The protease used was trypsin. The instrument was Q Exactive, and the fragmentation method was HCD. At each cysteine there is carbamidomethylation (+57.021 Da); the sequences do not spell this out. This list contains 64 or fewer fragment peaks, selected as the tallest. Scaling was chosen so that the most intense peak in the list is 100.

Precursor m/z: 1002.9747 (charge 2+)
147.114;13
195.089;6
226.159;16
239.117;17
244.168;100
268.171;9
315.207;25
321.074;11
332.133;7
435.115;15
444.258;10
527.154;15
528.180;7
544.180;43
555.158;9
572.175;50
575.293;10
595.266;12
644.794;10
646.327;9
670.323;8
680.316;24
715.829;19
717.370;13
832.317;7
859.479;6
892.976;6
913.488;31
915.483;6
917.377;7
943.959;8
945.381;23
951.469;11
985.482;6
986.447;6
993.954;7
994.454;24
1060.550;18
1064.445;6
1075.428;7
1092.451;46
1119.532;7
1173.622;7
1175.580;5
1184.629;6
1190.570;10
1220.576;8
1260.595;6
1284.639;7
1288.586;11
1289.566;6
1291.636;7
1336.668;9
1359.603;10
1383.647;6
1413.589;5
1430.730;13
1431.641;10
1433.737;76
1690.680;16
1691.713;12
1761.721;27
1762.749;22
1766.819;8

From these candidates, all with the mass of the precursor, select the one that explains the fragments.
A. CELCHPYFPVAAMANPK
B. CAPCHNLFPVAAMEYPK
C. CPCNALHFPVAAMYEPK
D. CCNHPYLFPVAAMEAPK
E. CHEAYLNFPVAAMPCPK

D. Series b and y, matched ions: 3 for A, 3 for B, 3 for C, 18 for D and 3 for E.

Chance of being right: 99%
Peak identities:
- 147.114: y(1)+
- 226.159: y(2)-H2O+
- 244.168: y(2)+
- 268.171: internal-PVA
- 315.207: y(3)+
- 321.074: b(2)+
- 332.133: internal-AME
- 435.115: b(3)+
- 444.258: y(4)+
- 544.180: a(4)+
- 555.158: b(4)-NH3+
- 572.175: b(4)+
- 575.293: y(5)+
- 595.266: b(9)++
- 644.794: b(10)++
- 646.327: y(6)+
- 680.316: b(11)++
- 715.829: b(12)++
- 717.370: y(7)+
- 913.488: y(9)+
- 945.381: b(7)+
- 993.954: precursor-H2O++
- 994.454: precursor-NH3++
- 1060.550: y(10)+
- 1075.428: b(8)-NH3+
- 1092.451: b(8)+
- 1173.622: y(11)+
- 1288.586: b(10)+
- 1359.603: b(11)+
- 1433.737: y(13)+